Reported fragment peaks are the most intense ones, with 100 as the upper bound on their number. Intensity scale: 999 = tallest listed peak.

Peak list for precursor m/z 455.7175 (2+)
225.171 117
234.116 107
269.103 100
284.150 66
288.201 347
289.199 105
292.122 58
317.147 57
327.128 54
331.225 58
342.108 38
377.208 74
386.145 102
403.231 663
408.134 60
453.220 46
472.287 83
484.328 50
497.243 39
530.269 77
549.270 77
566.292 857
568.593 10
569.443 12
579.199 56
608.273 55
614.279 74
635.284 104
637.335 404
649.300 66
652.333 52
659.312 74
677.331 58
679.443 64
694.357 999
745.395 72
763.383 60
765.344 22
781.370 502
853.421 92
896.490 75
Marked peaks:
- y_2, 288.201
- y_3, 403.231
- y_4, 566.292
- y_5, 637.335
- y_6, 694.357
- y_7, 781.370
- y_4-NH3, 549.270
- y_6-NH3, 677.331
- y_7-H2O, 763.383
- b_4-H2O, 327.128
ID: ESGAYDIR 99%
Modifications: none
Formula: C38H59N11O15
Monoisotopic mass: 909.4192 Da
Precursor mass error: +1.4 ppm
Share of listed intensity explained: 66%
Source protein: TonB-linked outer membrane protein, SusC/RagA family (SAMN05444388_1266, A0A1M5W982)
Species: Flavobacterium johnsoniae

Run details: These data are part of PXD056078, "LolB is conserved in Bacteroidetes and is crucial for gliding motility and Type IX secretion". This sample is of Flavobacterium johnsoniae origin. Proteins were subjected to digestion with trypsin. The mass spectrometer used for acquisition was timsTOF Pro.